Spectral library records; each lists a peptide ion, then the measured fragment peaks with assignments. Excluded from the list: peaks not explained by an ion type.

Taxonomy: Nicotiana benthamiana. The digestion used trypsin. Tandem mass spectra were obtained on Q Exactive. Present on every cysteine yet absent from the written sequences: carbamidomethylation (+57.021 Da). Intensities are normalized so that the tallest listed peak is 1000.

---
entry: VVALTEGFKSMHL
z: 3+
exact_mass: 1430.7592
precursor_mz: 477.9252
mz_array: [110.071, 120.081, 143.117, 157.133, 171.113, 171.149, 185.128, 187.144, 197.128, 199.144, 203.102, 213.086, 215.138, 231.097, 251.149, 268.165, 269.160, 284.196, 286.175, 288.118, 356.138, 400.201, 410.212, 465.727, 474.732, 484.233, 487.232, 516.252, 525.257, 572.793, 581.798, 608.311, 615.327, 617.317, 666.851, 762.395, 801.406, 819.416, 930.448, 948.458, 1031.497, 1049.505]
intensity_array: [256, 31, 57, 437, 90, 1000, 254, 38, 35, 288, 87, 25, 52, 95, 28, 67, 214, 19, 73, 40, 28, 33, 55, 38, 48, 21, 95, 52, 247, 26, 101, 44, 78, 146, 26, 43, 19, 212, 43, 118, 27, 196]
label: ["imm(H)", "imm(F)", "internal VA-CO", "internal AL-CO", "internal VA", "a(2)", "internal AL", "internal LT-CO", "internal LT-H2O", "b(2)", "internal TE-CO", "internal TE-H2O", "internal LT", "internal TE", "y(2)-H2O", "internal ALT-H2O", "y(2)", "internal VAL", "internal ALT", "internal TEG", "internal SMH", "y(3)", "y(7)^2", "y(8)-H2O^2", "y(8)^2", "internal KSMH", "y(4)", "y(9)-H2O^2", "y(9)^2", "y(10)-H2O^2", "y(10)^2", "y(11)-H2O^2", "y(5)", "y(11)^2", "y(12)^2", "y(6)", "y(7)-H2O", "y(7)", "y(8)-H2O", "y(8)", "y(9)-H2O", "y(9)"]
Assignment confidence: 99%

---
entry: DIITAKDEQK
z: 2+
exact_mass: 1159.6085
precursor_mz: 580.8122
mz_array: [84.081, 86.097, 88.040, 101.072, 129.103, 130.087, 147.113, 187.144, 200.140, 201.124, 215.139, 229.118, 257.161, 258.144, 275.172, 342.204, 359.690, 386.204, 404.214, 410.214, 425.240, 443.251, 457.753, 466.756, 496.275, 519.241, 647.338, 757.410, 801.409, 819.422, 886.453, 915.482, 932.506]
intensity_array: [115, 674, 35, 26, 230, 91, 188, 53, 32, 1000, 65, 608, 60, 81, 80, 92, 45, 49, 54, 143, 39, 46, 28, 316, 29, 118, 134, 33, 50, 644, 50, 35, 295]
label: ["imm(K-NH3)", "imm(L/I)", "a(1)", "imm(Q)", "y(1)-H2O", "y(1)-NH3", "y(1)", "internal IT-CO", "internal AK", "a(2)", "internal IT", "b(2)", "y(2)-H2O", "y(2)-NH3", "y(2)", "b(3)", "y(6)^2", "y(3)-H2O", "y(3)", "y(7)^2", "b(4)-H2O", "b(4)", "y(8)-H2O^2", "y(8)^2", "b(5)-H2O", "y(4)", "y(5)", "b(7)", "y(7)-H2O", "y(7)", "b(8)", "y(8)-NH3", "y(8)"]
Assignment confidence: 99%

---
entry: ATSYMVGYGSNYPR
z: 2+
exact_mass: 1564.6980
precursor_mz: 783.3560
mz_array: [136.076, 155.082, 173.092, 175.119, 242.114, 272.172, 382.142, 405.176, 423.188, 693.329, 856.397, 913.415, 1012.482, 1143.520]
intensity_array: [171, 55, 76, 74, 134, 126, 59, 94, 54, 272, 168, 1000, 512, 202]
label: ["imm(Y)", "b(2)-H2O", "b(2)", "y(1)", "b(3)-H2O", "y(2)", "internal SYM", "b(4)-H2O", "b(4)", "y(6)", "y(7)", "y(8)", "y(9)", "y(10)"]
Assignment confidence: 99%

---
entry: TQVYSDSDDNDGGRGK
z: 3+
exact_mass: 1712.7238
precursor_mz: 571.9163
mz_array: [129.103, 136.076, 202.119, 203.067, 230.114, 235.144, 263.141, 329.181, 474.279, 510.723, 568.234, 589.311, 611.751, 684.275, 693.283, 703.347, 742.822, 818.386, 933.404, 1020.430, 1135.464, 1222.491]
intensity_array: [108, 459, 149, 101, 1000, 414, 102, 169, 264, 169, 144, 95, 529, 135, 658, 199, 204, 75, 117, 170, 153, 299]
label: ["y(1)-H2O", "imm(Y)", "a(2)", "internal SD", "b(2)", "internal VY-CO", "internal VY", "b(3)", "y(5)", "y(10)^2", "y(11)^2", "y(6)", "y(12)^2", "y(13)-H2O^2", "y(13)^2", "y(7)", "y(14)^2", "y(8)", "y(9)", "y(10)", "y(11)", "y(12)"]
Assignment confidence: 99%

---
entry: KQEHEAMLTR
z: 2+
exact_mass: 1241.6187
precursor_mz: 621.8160
mz_array: [86.097, 101.071, 101.108, 110.071, 175.119, 239.150, 240.134, 257.161, 276.167, 368.192, 386.204, 429.215, 484.733, 523.261, 548.762, 549.255, 557.769, 591.327, 612.806, 613.305, 720.368, 857.430, 968.455, 986.470, 1097.491, 1114.522]
intensity_array: [372, 267, 179, 184, 341, 232, 291, 178, 118, 147, 179, 237, 124, 120, 385, 683, 299, 529, 138, 531, 437, 908, 170, 1000, 137, 353]
label: ["imm(L/I)", "imm(Q)", "a(1)", "imm(H)", "y(1)", "b(2)-H2O", "b(2)-NH3", "b(2)", "y(2)", "b(3)-H2O", "b(3)", "y(7)^2", "y(8)-H2O^2", "b(4)", "y(9)-H2O^2", "y(9)-NH3^2", "y(9)^2", "y(5)", "p-H2O^2", "p-NH3^2", "y(6)", "y(7)", "y(8)-H2O", "y(8)", "y(9)-NH3", "y(9)"]
Assignment confidence: 99%